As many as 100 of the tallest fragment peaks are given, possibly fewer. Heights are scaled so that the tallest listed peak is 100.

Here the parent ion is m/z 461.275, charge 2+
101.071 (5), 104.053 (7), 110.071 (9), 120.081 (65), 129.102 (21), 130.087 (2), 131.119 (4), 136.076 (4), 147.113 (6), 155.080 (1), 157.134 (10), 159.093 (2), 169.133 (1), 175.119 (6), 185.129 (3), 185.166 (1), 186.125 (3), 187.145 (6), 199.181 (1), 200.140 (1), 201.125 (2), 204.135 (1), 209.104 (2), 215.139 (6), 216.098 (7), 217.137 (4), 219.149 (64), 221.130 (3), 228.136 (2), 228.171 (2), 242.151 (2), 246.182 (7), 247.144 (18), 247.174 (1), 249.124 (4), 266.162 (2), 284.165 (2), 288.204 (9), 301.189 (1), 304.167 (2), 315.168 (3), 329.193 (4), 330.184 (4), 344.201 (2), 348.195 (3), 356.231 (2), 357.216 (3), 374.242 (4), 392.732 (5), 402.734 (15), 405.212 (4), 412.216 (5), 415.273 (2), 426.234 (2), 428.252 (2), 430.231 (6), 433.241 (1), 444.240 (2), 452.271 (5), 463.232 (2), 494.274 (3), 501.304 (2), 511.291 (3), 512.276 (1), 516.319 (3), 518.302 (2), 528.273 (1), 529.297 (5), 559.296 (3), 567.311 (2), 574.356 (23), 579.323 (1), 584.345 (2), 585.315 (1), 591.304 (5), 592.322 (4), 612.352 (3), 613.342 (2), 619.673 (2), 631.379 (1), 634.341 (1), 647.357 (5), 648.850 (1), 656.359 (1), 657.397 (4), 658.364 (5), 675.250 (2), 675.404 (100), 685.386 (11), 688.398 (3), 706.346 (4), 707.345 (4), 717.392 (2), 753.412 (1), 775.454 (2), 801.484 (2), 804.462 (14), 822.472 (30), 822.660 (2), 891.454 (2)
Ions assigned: 675.404 = y6, 120.081 = imm(F), 219.149 = a2, 822.472 = y7, 574.356 = y5, 129.102 = y1-H2O, 247.144 = b2, 402.734 = y7-H2O++, 804.462 = y7-H2O, 216.098 = internal-SQ, 246.182 = y2, 147.113 = y1, 187.145 = internal-TL-CO, 215.139 = internal-TL, 430.231 = internal-TLSQ, 452.271 = prec-H2O++, 101.071 = imm(Q), 330.184 = b3-H2O, 657.397 = y6-H2O, 249.124 = internal-FT, 374.242 = y3, 357.216 = y3-NH3, 221.130 = internal-FT-CO, 315.168 = internal-SQV, 348.195 = b3, 130.087 = y1-NH3, 201.125 = internal-LS, 428.252 = internal-LSQV, 356.231 = y3-H2O, 228.136 = internal-QV, 228.171 = y2-H2O, 444.240 = y4-NH3, 200.140 = internal-QV-CO
Sequence: VFTLSQVK, very high
Elemental formula: C43H72N10O12
Monoisotopic mass: 920.5331 Da
Share of listed intensity explained: 69%
Backbone bonds with an ion: 6 of 7
Protein match: Tryptophanase (Amuc_1995, B2UP35)
Location: 423-430
Protein's organism: Akkermansia muciniphila
Precursor neutral mass: 920.535 Da
Order not fixed by the main ion series: L4-S5

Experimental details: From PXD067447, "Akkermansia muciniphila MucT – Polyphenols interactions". The sample was prepared from Akkermansia muciniphila ATCC BAA-835. The sample: strain: MucT (ATCC BAA-835); material: cells; medium: basal medium; treatment: vehicle control; time: 12 h. Protease: trypsin. Instrument = Orbitrap Exploris 480; fragmentation = HCD.